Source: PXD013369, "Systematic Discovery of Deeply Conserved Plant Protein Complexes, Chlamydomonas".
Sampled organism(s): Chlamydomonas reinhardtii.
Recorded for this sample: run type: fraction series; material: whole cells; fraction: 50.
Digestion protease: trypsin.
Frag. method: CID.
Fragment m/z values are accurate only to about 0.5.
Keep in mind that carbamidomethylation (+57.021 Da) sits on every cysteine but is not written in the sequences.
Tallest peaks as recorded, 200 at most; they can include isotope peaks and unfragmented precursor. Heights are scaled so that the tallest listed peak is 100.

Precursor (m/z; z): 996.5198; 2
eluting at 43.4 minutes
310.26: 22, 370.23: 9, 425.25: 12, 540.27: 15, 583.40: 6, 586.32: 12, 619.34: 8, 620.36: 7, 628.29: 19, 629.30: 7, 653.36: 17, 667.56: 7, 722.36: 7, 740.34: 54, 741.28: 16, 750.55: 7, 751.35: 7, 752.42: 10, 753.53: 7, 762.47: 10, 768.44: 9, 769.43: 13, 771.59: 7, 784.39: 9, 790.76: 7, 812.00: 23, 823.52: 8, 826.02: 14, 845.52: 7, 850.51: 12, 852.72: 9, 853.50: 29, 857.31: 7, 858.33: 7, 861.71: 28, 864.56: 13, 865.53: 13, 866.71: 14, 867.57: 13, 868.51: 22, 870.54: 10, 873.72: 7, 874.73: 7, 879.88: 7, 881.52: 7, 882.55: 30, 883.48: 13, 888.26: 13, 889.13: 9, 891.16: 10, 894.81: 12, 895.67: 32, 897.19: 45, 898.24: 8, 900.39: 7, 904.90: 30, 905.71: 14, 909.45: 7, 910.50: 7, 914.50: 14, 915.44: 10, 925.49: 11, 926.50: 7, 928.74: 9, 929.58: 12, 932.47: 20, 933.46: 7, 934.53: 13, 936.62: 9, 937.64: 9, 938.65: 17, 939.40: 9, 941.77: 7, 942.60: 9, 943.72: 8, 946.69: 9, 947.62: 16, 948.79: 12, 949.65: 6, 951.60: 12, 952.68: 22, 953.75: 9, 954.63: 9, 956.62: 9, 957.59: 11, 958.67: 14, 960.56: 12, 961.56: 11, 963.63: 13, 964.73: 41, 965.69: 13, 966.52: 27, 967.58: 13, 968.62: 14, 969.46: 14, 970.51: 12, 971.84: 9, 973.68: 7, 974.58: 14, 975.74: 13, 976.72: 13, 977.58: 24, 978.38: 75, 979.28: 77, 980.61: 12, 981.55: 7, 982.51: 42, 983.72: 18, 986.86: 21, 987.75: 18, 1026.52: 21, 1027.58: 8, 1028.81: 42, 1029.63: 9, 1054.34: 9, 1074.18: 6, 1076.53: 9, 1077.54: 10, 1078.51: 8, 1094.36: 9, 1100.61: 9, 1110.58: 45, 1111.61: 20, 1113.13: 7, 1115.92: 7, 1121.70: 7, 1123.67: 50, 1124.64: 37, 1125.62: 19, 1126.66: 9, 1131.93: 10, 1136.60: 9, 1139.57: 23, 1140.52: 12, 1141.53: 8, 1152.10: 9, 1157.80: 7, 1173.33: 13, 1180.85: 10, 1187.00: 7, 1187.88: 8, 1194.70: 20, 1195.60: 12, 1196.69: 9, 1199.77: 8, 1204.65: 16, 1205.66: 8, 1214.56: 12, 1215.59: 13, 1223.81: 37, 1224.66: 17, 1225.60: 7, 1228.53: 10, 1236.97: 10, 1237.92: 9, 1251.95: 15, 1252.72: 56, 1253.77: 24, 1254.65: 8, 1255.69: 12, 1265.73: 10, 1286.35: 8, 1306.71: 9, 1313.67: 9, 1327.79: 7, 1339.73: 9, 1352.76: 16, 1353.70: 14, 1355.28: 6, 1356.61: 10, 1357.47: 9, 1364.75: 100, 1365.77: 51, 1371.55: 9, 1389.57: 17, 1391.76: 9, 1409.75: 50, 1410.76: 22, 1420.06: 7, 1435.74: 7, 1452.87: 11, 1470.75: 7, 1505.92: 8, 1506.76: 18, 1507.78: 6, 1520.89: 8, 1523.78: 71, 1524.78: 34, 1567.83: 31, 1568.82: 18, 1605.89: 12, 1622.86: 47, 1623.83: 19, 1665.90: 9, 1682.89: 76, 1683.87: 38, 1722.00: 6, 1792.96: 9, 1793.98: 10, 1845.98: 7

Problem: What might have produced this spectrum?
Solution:
1. AQAVVNGEIKEISLDDYK (99%)

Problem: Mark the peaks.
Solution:
| m/z | ion |
|---|---|
| 310.26 | y2+ |
| 370.23 | b4+ |
| 425.25 | y3+ |
| 540.27 | y4+ |
| 583.40 | b6+ |
| 653.36 | y5+ |
| 722.36 | y6-H2O+ |
| 740.34 | y6+ |
| 741.28 | y6+ 13C |
| 751.35 | b8-H2O+ |
| 752.42 | b8-NH3+ |
| 762.47 | y13++ |
| 769.43 | b8+ |
| 812.00 | y14++ |
| 853.50 | y7+ |
| 882.55 | b9+ |
| 883.48 | b9+ 13C |
| 897.19 | y16++ |
| 982.51 | y8+ |
| 1110.58 | y9+ |
| 1111.61 | y9+ 13C |
| 1121.70 | b11-H2O+ |
| 1139.57 | b11+ |
| 1140.52 | b11+ 13C |
| 1223.81 | y10+ |
| 1224.66 | y10+ 13C |
| 1252.72 | b12+ |
| 1253.77 | b12+ 13C |
| 1339.73 | b13+ |
| 1352.76 | y11+ |
| 1353.70 | y11+ 13C |
| 1391.76 | y12-H2O+ |
| 1409.75 | y12+ |
| 1410.76 | y12+ 13C |
| 1435.74 | b14-NH3+ |
| 1452.87 | b14+ |
| 1505.92 | y13-H2O+ |
| 1506.76 | y13-NH3+ |
| 1507.78 | y13-NH3+ 13C |
| 1523.78 | y13+ |
| 1524.78 | y13+ 13C |
| 1567.83 | b15+ |
| 1568.82 | b15+ 13C |
| 1622.86 | y14+ |
| 1623.83 | y14+ 13C |
| 1665.90 | b16-NH3+ |
| 1682.89 | b16+ |
| 1683.87 | b16+ 13C |
| 1722.00 | y15+ |
| 1792.96 | y16+ |
| 1793.98 | y16+ 13C |
| 1845.98 | b17+ |

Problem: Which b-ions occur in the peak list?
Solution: b4, b6, b8, b9, b11, b12, b13, b14, b15, b16 and b17.

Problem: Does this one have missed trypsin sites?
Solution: Yes, 1; the enzyme did not cut after K10.

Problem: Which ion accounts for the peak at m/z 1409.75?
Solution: The m/z 1409.75 peak is y12+, meaning the last 12 residues (GEIKEISLDDYK), charge 1+.

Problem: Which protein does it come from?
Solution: Peroxiredoxin (CHLRE_02g114600v5, A8I2V3), residues 14 to 31.